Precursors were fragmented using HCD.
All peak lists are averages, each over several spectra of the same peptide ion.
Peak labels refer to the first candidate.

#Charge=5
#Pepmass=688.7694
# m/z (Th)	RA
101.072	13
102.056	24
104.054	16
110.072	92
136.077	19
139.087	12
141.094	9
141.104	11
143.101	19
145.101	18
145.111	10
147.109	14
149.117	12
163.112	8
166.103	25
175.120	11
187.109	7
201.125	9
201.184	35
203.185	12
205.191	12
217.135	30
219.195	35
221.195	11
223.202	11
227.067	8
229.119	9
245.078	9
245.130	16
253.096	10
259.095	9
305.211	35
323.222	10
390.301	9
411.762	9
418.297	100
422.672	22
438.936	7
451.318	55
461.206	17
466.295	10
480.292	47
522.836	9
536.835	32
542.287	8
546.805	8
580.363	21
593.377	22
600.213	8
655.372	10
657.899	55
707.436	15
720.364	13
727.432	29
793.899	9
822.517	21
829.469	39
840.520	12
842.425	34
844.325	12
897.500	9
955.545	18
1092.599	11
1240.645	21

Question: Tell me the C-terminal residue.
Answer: That is lysine (K).

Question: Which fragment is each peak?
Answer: 451.318 [y1 +K(+304.21)]; 580.363 [y2 +E]; 727.432 [y3 +F]; 840.520 [y4 +I]; 955.545 [y5 +D]; 1092.599 [y6 +H]; 546.805 [y6++]; 720.364 [y9++ +TDM]; 793.899 [y10++ +F]; 842.425 [y11++ +P]; 418.297 [b1 +(+304.21)-I]; 822.517 [b5]; 411.762 [b5++]; 480.292 [b6++ +H]; 536.835 [b7++ +I]; 593.377 [b8++ +L]; 657.899 [b9++ +E]; 438.936 [b9+++]; 707.436 [b10++ +V]; 829.469 [b12++ +ED]; 390.301 [a1]; 201.125 [int. EV-CO]; 217.135 [int. PF-CO]; 227.067 [int. ED-H2O]; 229.119 [int. EV]; 245.078 [int. ED]; 245.130 [int. PF]; 253.096 [int. HD]; 461.206 [int. PFTD]; 542.287 [int. PGIHH]; 655.372 [int. PGIHHI]; 102.056 [imm(E)]; 104.054 [imm(M)]; 110.072 [imm(H)]; 305.211 [tag ion]

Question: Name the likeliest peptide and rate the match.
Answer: (+304.21)-IPGIHHILEVEDVPFTDMHDIFEK(+304.21) 99%

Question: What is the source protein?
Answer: tRNA sulfurtransferase (thiI, P77718), residues 70 to 93.